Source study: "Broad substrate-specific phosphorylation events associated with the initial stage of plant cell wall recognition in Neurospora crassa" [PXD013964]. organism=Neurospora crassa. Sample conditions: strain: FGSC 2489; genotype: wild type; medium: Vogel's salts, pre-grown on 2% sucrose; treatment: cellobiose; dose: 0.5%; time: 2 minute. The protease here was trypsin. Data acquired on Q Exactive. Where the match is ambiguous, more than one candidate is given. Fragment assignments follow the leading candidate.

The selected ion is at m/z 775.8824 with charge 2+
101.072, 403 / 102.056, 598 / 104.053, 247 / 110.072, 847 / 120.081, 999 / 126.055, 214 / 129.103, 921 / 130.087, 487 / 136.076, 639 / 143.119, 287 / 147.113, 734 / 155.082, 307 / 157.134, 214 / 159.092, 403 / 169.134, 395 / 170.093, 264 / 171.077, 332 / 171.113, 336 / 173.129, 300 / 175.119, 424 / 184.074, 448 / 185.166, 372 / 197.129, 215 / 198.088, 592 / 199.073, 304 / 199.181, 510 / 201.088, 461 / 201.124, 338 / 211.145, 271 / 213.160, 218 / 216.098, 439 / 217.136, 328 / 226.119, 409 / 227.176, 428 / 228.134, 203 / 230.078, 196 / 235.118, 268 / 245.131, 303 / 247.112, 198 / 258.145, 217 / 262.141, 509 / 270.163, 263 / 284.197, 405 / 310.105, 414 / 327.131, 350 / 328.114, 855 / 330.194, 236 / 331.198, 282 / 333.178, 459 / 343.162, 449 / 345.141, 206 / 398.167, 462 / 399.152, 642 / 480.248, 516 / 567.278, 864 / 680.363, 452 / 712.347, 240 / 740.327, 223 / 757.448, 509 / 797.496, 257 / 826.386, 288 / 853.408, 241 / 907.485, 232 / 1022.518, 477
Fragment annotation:
- 147.113: y1 +K
- 262.141: y2 +D
- 333.178: y3 +A
- 480.248: y4 +F
- 567.278: y5 +S
- 680.363: y6 +L
- 907.485: y8 +NL
- 1022.518: y9 +D
- 216.098: b2 +QS
- 345.141: b3 +E
- 129.103: y1-H2O
- 130.087: y1-NH3
- 198.088: b2-H2O
- 199.073: b2-NH3
- 327.131: b3-H2O
- 328.114: b3-NH3
- 398.167: b4-H2O
- 399.152: b4-NH3
- 740.327: b7-H2O
- 853.408: b8-H2O
- 101.072: a1
- 173.129: internal LS-CO
- 199.181: internal LL-CO
- 201.088: internal EA
- 201.124: internal LS
- 227.176: internal LL
- 228.134: internal NL
- 230.078: internal DN
- 343.162: internal IDN
- 102.056: imm(E)
- 120.081: imm(F)
Assignment: QSEAIDNLLSFADK
Estimated probability: 90%
Also possible: none
Calculated monoisotopic mass: 1549.7624 Da
Explained intensity: 57%
Bond coverage: 10 of 13
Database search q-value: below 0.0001
Taxon: Neurospora crassa
Observed mass: 1549.750 Da
Order not fixed by the main ion series: Q1-S2, A4-I5, N7-L8